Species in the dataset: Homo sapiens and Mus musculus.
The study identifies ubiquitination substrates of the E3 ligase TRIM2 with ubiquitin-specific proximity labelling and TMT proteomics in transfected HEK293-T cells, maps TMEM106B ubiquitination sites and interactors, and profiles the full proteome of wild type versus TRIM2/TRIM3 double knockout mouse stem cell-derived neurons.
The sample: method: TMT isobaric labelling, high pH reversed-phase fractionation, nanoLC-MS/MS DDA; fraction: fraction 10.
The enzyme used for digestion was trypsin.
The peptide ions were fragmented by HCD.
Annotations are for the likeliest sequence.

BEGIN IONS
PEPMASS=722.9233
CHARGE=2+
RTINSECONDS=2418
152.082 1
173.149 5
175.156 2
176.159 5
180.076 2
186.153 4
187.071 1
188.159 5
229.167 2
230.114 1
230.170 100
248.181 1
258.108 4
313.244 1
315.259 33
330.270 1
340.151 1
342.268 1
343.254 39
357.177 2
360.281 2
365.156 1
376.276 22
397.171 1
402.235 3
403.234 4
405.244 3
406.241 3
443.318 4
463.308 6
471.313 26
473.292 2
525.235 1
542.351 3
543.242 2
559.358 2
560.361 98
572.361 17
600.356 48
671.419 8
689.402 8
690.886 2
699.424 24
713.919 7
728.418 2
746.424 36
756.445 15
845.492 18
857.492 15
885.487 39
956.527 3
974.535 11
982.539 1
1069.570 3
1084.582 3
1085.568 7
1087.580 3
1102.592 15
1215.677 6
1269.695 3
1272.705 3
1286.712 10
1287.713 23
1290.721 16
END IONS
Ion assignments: 376.276 (y1+ +K(tmt)), 463.308 (y2+ +S), 560.361 (y3+ +P), 689.402 (y4+ +E), 746.424 (y5+ +G), 845.492 (y6+ +V), 974.535 (y7+ +E), 1102.592 (y8+ +Q), 343.254 (b1+ +(tmt)-I), 471.313 (b2+ +Q), 600.356 (b3+ +E), 699.424 (b4+ +V), 756.445 (b5+ +G), 885.487 (b6+ +E), 982.539 (b7+ +P), 1069.570 (b8+ +S), 542.351 (y3-H2O+), 728.418 (y5-H2O+), 956.527 (y7-H2O+), 1084.582 (y8-H2O+), 1085.568 (y8-NH3+), 315.259 (a1+), 443.318 (a2+), 572.361 (a3+), 857.492 (a6+), 713.919 (precursor-H2O++), 187.071 (int GE), 230.114 (int QE-CO), 258.108 (int QE), 357.177 (int QEV), 230.170 (whole tag)
Rank 1: (tmt)-IQEVGEPSK(tmt)
Confidence: very high
Mods: a TMT 6/10/11-plex tag on the N-terminus and a TMT 6/10/11-plex tag on K9
Formula: C58[13C]8H111N13[15N]2O20
Monoisotopic mass: 1443.8339 Da
Precursor error: -1.3 ppm
Intensity explained: 83%
Measured neutral mass: 1443.832 Da